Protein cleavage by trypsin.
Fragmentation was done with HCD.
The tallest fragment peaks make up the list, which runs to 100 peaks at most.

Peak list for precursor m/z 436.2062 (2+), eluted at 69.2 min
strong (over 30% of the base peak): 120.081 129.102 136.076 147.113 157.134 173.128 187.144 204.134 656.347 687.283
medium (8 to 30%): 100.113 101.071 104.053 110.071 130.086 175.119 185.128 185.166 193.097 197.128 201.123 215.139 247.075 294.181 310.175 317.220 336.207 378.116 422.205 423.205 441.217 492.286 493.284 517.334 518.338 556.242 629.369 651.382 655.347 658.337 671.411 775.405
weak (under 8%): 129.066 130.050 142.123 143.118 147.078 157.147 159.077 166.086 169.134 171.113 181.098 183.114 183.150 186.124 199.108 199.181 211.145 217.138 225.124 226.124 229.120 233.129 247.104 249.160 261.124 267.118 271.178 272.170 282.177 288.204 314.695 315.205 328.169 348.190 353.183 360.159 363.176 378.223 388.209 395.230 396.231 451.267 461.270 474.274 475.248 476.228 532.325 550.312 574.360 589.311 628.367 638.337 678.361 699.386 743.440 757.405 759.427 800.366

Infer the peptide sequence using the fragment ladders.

Given a precursor m/z of 436.2062 and a charge of 2+, the neutral mass equals 870.398 Da.

The y ions, taken from the C-terminus, build up from water plus a proton (19.018):
y1 147.113: +128.095 = K
y2 310.175: +163.062 = Y
y3 441.217: +131.042 = M
y4 556.242: +115.025 = D
y5 687.283: +131.041 = M
y6 800.366: +113.083 = L/I
The last y ion falls 71.04 short of MH+, which corresponds to A

The matched sequence, ALMDMYK, has a theoretical mass of 870.398 Da. The mass differences alone cannot distinguish L from I.

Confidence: 99%
Marked peaks:
m/z 104.053: immonium M
m/z 129.102: y1-18
m/z 130.086: y1-17
m/z 136.076: immonium Y
m/z 147.113: y1
m/z 157.134: a2
m/z 185.128: b2
m/z 310.175: y2
m/z 360.159: internal LMD
m/z 378.116: internal MDM
m/z 423.205: y3-18
m/z 441.217: y3
m/z 556.242: y4
m/z 687.283: y5
m/z 800.366: y6